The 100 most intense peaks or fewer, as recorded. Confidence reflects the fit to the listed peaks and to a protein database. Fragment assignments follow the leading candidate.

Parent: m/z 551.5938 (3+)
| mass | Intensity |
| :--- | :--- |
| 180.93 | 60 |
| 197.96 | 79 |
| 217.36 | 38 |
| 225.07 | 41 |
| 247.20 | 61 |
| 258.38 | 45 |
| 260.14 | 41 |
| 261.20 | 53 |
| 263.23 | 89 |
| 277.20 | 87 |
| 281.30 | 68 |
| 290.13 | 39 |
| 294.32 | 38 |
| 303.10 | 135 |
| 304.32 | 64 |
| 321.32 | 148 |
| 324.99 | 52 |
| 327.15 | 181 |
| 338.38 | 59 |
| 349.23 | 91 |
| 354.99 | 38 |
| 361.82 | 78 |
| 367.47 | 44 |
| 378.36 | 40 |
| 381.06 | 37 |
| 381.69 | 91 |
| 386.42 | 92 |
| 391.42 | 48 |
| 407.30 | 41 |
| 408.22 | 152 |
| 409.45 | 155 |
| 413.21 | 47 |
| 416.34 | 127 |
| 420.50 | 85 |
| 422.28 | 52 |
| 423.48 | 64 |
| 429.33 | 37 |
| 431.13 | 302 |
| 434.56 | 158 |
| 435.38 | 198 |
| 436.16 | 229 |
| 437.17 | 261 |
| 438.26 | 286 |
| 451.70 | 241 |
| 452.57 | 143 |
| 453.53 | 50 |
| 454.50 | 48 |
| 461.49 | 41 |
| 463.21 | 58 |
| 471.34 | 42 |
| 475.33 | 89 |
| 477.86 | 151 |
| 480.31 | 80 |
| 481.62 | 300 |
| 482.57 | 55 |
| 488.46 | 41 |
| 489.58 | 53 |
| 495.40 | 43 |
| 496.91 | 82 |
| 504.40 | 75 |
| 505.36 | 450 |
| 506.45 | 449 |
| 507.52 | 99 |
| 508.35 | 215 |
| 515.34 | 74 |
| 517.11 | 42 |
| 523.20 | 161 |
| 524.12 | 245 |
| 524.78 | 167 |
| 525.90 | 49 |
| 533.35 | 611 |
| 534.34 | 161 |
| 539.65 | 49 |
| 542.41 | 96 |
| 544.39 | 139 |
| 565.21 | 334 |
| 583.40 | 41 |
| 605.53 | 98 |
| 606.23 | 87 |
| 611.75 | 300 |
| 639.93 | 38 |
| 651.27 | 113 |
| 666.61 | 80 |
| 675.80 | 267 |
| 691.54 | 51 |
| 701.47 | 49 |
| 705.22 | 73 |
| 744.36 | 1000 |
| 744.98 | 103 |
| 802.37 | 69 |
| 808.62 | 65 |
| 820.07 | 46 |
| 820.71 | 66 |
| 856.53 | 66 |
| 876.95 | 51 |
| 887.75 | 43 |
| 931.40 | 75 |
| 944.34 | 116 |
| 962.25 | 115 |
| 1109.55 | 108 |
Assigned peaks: 261.20 = b2, 303.10 = y2, 408.22 = b7-H2O^2+, 413.21 = y4-H2O, 431.13 = y4, 481.62 = b8^2+, 544.39 = y5, 606.23 = b5, 611.75 = b10^2+, 675.80 = b12^2+, 705.22 = b6, 744.36 = b13^2+, 962.25 = b8, 1109.55 = b9
Shortlist:
1. LM(ox)TEDVQEFIGAHF (0.99)
Modifications: oxidation on M2; Elemental formula: C74H109N17O24S; Precursor error: +2.6 ppm; Matched intensity: 25%; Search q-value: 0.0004; Source protein: Carbon monoxide dehydrogenase (cooS, A0A5D0WUD3); Organism: Acetobacterium wieringae; Precursor neutral mass: 1651.760 Da; Cleavage: one end was not made by the enzyme

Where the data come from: Organisms in this study: Acetobacterium wieringae and Anaerotignum neopropionicum DSM 3847. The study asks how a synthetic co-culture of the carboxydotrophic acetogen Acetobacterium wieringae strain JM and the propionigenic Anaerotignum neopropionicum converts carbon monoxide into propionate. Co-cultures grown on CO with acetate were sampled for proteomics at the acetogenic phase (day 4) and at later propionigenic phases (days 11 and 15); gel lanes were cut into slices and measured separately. Recorded for this sample: strain: Acetobacterium wieringae strain JM + Anaerotignum neopropionicum DSM 3847; material: cell pellet; treatment: carbon monoxide with 20 mM acetate; medium: basal medium with 1 mM formate, 0.1 g/L yeast extract, 20 mM acetate, CO/N2/CO2 (50:30:20) headspace; time: day 4; extract: SDS lysate, in-gel trypsin digest; fraction: gel slice 1. Proteins were digested with trypsin. The instrument was LTQ Orbitrap, and the fragmentation method was CID. Fragment tolerance: 0.5 m/z.